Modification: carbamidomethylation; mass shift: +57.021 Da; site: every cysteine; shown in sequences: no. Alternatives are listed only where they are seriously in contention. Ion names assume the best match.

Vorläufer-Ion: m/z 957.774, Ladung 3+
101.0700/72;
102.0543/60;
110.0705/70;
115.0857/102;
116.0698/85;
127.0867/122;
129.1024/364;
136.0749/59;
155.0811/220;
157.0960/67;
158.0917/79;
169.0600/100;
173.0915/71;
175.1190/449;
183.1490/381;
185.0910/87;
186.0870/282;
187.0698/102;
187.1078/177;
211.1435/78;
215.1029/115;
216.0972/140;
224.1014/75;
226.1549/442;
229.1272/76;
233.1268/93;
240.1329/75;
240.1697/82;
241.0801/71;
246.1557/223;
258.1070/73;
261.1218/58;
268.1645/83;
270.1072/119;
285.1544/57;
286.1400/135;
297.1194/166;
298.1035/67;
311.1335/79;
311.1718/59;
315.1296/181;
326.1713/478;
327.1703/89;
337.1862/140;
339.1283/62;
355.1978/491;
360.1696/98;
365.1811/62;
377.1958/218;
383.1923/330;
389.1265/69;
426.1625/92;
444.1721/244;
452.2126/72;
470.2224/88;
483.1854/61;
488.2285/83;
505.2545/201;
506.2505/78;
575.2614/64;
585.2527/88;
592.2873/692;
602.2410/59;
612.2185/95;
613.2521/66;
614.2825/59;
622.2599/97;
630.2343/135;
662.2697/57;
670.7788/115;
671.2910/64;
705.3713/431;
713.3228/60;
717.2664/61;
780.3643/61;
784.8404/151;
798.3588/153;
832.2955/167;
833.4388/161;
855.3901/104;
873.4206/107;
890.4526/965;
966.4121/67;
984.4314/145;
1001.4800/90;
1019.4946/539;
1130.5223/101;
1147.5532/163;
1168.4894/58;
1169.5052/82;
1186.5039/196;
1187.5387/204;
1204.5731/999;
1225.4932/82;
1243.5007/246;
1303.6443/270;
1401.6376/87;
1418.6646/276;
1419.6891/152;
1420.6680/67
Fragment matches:
175.1190 y1 +R
246.1557 y2 +A
377.1958 y3 +M
505.2545 y4 +Q
592.2873 y5 +S
705.3713 y6 +L
890.4526 y8 +GQ
1019.4946 y9 +E
1147.5532 y10 +Q
1204.5731 y11 +G
1303.6443 y12 +V
1418.6646 y13 +D
226.1549 b2 +PK
355.1978 b3 +E
798.3588 b8
855.3901 b9 +G
984.4314 b10 +E
1243.5007 b13 +SDG
622.2599 b13++
670.7788 b14++ +P
784.8404 b16++ +ID
158.0917 y1-NH3
229.1272 y2-NH3
360.1696 y3-NH3
488.2285 y4-NH3
575.2614 y5-NH3
873.4206 y8-NH3
1001.4800 y9-H2O
1130.5223 y10-NH3
1187.5387 y11-NH3
1401.6376 y13-NH3
337.1862 b3-H2O
966.4121 b10-H2O
1225.4932 b13-H2O
613.2521 b13-H2O++
662.2697 b14-NH3++
127.0867 int GP-CO
129.1024 int VG-CO
155.0811 int GP
157.0960 int VG
169.0600 int GE-H2O
183.1490 int PI-CO
185.0910 int PS
186.0870 int GQ
187.0698 int GE
187.1078 int DV-CO
211.1435 int PI
215.1029 int DV
216.0972 int SQ
258.1070 int QE
268.1645 int GPI
270.1072 int DGP
285.1544 int VGQ
297.1194 int GQE-H2O
315.1296 int GQE
326.1713 int PID
383.1923 int DGPI
444.1721 int PSGSD
101.0700 Q immonium
102.0543 E immonium
Sequence: PKEPSGSDGESDGPIDVGQEGQLSQMAR (prob. 80%); else KPEPSGSDGESDGPIDVGQEGQLSQMAR (prob. 20%)
These differ by one swap of neighbours.

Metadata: Sample conditions: run type: standard. Dissociation method: HCD. Source: synthetic peptides.